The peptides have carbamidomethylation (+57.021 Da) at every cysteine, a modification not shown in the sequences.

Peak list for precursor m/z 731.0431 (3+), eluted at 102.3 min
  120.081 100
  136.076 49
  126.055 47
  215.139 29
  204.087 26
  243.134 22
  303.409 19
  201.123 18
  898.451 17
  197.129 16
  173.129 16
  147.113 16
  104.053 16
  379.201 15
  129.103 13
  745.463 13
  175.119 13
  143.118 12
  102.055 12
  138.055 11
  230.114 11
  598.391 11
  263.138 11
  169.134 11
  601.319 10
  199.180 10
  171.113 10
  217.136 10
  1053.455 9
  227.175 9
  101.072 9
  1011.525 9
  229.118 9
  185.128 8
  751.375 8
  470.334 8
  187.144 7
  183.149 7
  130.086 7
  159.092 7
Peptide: TVEGDHGDEIFFVFGAPLLK
Chance of being right: 90%
Modified residues: none | Chemical formula: C103H151N23O30 | Calculated monoisotopic mass: 2190.0997 Da | Explained intensity: 35% | Bond coverage: 7 of 19 | Measured neutral mass: 2190.107 Da | Peptide ends: one end was not made by the enzyme | Order not fixed by the main ion series: T1-V2, E3-I10, F11-V13, G15-A16
Peak identities:
120.081,imm(F)
201.123,b2+
173.129,a2+
147.113,y1+
129.103,y1-H2O+
745.463,y7+
102.055,imm(E)
598.391,y6+
1053.455,b10+
470.334,y4+
187.144,y3++
130.086,y1-NH3+

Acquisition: The study covers Homo sapiens and Mus musculus. Proteolysis: trypsin. Fragmentation | HCD.